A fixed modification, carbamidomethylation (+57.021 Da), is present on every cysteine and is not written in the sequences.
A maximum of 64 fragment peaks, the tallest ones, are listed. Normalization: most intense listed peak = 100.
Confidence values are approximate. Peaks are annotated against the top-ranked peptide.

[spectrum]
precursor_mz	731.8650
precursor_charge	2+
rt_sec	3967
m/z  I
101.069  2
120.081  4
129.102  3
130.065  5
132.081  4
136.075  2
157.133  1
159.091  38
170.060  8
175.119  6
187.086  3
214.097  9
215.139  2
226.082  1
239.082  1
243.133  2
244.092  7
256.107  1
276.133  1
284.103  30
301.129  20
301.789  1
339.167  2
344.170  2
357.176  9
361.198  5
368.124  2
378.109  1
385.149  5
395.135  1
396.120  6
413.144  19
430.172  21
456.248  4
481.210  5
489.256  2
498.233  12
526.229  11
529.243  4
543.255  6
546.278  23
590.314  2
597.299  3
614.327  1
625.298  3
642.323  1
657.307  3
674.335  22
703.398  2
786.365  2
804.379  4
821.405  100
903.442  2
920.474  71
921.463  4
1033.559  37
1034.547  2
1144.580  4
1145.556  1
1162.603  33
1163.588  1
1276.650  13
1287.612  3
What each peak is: y(1) = 175.119; y(2) = 361.198; y(3) = 489.256; y(4) = 546.278; y(5) = 674.335; y(6) = 821.405; y(7) = 920.474; y(8) = 1033.559; y(9) = 1162.603; y(10) = 1276.650; b(2) = 301.129; b(3) = 430.172; b(4) = 543.255; b(5) = 642.323; y(2)-NH3 = 344.170; y(5)-NH3 = 657.307; y(6)-NH3 = 804.379; y(7)-NH3 = 903.442; y(9)-H2O = 1144.580; b(2)-NH3 = 284.103; b(3)-NH3 = 413.144; b(4)-NH3 = 526.229; b(5)-NH3 = 625.298; a(5) = 614.327; internal EL-CO = 215.139; internal NE-H2O = 226.082; internal EL = 243.133; internal NE = 244.092; internal FQ = 276.133; internal NEL-H2O = 339.167; internal NEL = 357.176; internal NELV = 456.248; immonium Q = 101.069; immonium F = 120.081; immonium W = 159.091
Call: WNELVFQGQWR (near certain, 99%)
Theoretical neutral mass: 1461.7153 Da; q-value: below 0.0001; Protein's organism: Sordaria macrospora

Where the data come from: Source species: Sordaria macrospora. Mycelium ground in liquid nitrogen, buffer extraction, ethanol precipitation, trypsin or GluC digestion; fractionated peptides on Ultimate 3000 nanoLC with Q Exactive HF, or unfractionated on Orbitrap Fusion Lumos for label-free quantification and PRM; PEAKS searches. Sample details: strain: R19027 (wild type); genotype: wild type; genome: PRJNA391581; material: mycelium; time: 7 days; medium: BMM liquid medium; method: trypsin digestion, pH 8. Proteins were subjected to digestion with trypsin.